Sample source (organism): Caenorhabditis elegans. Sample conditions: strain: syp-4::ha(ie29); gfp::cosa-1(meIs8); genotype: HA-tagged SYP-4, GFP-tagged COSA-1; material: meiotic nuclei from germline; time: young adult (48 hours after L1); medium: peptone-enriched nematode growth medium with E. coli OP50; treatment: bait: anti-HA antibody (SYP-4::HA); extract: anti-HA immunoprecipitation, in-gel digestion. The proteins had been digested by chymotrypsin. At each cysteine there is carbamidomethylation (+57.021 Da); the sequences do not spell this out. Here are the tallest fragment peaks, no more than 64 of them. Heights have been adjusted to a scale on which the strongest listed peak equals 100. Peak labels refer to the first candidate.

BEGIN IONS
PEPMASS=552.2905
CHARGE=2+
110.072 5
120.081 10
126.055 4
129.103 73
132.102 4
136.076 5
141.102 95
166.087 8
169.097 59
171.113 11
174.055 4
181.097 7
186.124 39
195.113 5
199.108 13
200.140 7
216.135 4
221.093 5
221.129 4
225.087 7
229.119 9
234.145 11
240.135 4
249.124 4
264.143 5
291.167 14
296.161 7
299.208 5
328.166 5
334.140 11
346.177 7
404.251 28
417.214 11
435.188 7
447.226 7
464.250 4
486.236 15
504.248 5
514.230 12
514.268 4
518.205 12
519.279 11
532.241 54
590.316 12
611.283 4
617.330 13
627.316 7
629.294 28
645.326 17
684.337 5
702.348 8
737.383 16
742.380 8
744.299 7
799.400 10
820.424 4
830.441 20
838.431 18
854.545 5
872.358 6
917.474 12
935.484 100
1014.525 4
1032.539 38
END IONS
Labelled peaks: [(120.08, "F immonium"), (141.10, "a2"), (169.10, "b2"), (171.11, "LG internal"), (181.10, "PT-H2O internal"), (186.12, "GK internal"), (195.11, "PP internal"), (199.11, "PT internal"), (216.14, "y2-H2O"), (221.13, "TF-CO internal"), (229.12, "DL internal"), (234.15, "y2"), (249.12, "TF internal"), (291.17, "y3"), (296.16, "PPT internal"), (299.21, "LGK internal"), (328.17, "PTF-H2O internal"), (334.14, "FAD internal"), (346.18, "PTF internal"), (404.25, "y4"), (417.21, "PTFA internal"), (435.19, "TFAD internal"), (447.23, "FADL internal"), (514.27, "b5"), (519.28, "y5"), (532.24, "PTFAD internal"), (590.32, "y6"), (629.29, "PPTFAD internal"), (645.33, "PTFADL internal"), (737.38, "y7"), (820.42, "y8-H2O"), (838.43, "y8"), (917.47, "y9-H2O"), (935.48, "y9"), (1014.53, "y10-H2O"), (1032.54, "y10")]
First choice: APPTFADLGKS, probability 99%
Modified residues: none | Elemental formula: C50H78N12O16 | Calculated monoisotopic mass: 1102.5659 Da | Bond coverage: 9 of 10 | Taxon: Caenorhabditis elegans | Residues the ladder does not order: K10-S11